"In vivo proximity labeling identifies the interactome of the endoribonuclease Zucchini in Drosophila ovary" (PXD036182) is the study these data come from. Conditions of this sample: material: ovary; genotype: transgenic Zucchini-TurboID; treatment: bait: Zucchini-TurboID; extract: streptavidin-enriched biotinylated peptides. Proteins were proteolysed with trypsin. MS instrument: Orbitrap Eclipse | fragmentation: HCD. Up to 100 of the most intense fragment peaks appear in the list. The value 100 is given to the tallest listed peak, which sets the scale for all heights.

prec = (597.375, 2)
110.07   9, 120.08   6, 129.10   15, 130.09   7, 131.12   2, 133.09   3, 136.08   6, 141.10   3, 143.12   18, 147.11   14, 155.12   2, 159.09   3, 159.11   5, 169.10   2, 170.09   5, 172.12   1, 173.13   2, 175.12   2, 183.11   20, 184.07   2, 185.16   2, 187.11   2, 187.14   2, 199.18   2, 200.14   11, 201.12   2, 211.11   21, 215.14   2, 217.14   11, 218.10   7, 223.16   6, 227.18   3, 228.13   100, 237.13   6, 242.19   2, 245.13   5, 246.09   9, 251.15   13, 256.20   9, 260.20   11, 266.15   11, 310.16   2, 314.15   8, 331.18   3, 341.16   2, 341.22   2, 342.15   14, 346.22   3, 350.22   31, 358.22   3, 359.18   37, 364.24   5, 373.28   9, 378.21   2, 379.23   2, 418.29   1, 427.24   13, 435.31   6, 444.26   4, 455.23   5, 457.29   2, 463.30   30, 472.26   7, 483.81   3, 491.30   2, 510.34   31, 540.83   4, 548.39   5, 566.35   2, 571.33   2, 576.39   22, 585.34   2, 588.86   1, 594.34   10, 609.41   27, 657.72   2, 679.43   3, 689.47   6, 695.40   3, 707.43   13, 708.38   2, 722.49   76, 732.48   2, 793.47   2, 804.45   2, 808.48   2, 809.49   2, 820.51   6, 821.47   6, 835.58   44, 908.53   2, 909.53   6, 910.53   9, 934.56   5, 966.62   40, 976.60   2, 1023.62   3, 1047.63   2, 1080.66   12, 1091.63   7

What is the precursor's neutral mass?
The expression (m/z − 1.00728) × 2 evaluates to 1192.735 Da.

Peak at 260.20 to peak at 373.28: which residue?
Between the peaks lies a gap of 113.08, matching leucine or isoleucine (L/I), for which the residue mass is 113.08.

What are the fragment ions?
147.11 is y1, 260.20 is y2, 373.28 is y3, 510.34 is y4, 609.41 is y5, 722.49 is y6, 835.58 is y7, 418.29 is y7 2+, 966.62 is y8, 483.81 is y8 2+, 1080.66 is y9, 540.83 is y9 2+, 228.13 is b2, 359.18 is b3, 472.26 is b4, 585.34 is b5, 821.47 is b7, 934.56 is b8, 1047.63 is b9, 129.10 is y1-H2O, 130.09 is y1-NH3, 242.19 is y2-H2O, 211.11 is b2-NH3, 341.16 is b3-H2O, 342.15 is b3-NH3, 455.23 is b4-NH3, 804.45 is b7-NH3, 200.14 is a2, 331.18 is a3, 444.26 is a4, 793.47 is a7, 588.86 is prec-NH3 2+, 199.18 is int. IL-CO, 217.14 is int. MI-CO, 218.10 is int. NM-CO, 223.16 is int. HI-CO, 227.18 is int. IL, 237.13 is int. VH, 245.13 is int. MI, 246.09 is int. NM, 251.15 is int. HI, 350.22 is int. LVH, 358.22 is int. MIL, 364.24 is int. HIL, 457.29 is int. MILV, 463.30 is int. ILVH, 110.07 is imm H

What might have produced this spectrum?
LNMILVHILK
Match confidence: almost certain